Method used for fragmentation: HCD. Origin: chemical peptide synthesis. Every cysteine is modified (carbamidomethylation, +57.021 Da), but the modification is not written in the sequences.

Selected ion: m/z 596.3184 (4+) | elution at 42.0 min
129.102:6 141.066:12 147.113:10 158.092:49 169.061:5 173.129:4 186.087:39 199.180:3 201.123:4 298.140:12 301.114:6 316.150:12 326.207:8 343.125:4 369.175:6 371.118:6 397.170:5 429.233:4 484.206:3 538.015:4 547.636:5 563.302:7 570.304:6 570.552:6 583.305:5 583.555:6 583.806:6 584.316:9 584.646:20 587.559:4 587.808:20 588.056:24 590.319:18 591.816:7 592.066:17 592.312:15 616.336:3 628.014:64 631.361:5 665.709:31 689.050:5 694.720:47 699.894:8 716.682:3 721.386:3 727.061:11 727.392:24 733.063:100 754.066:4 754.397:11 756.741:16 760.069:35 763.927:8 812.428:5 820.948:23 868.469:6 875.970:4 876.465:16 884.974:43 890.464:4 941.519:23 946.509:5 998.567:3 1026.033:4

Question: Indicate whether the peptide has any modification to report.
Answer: No modifications to list.

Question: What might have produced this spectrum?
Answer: NADSLIQNQHYQEVIRNLVK (prob. 99%)

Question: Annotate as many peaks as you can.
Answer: 129.10 = y1-H2O | 147.11 = y1 | 158.09 = a2 | 169.06 = b2-NH3 | 173.13 = int. SL-CO | 186.09 = b2 | 201.12 = int. SL | 298.14 = int. DSL-H2O | 301.11 = b3 | 316.15 = int. DSL | 371.12 = b4-NH3 | 429.23 = int. DSLI | 484.21 = b5-NH3 | 547.64 = y13^3+ | 590.32 = y14^3+ | 591.82 = prec-H2O^4+ | 592.07 = prec-NH3^4+ | 592.31 = prec-NH3^4+ isotope | 628.01 = y15^3+ | 631.36 = y10^2+ | 665.71 = y16^3+ | 694.72 = y17^3+ | 699.89 = y11^2+ | 733.06 = y18^3+ | 756.74 = y19^3+ | 763.93 = y12^2+ | 812.43 = y13-NH3^2+ | 820.95 = y13^2+ | 875.97 = y14-H2O^2+ | 876.47 = y14-NH3^2+ | 884.97 = y14^2+ | 941.52 = y15^2+

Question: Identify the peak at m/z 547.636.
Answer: It is y13^3+ at m/z 547.636: the last 13 residues (NQHYQEVIRNLVK), charge 3+.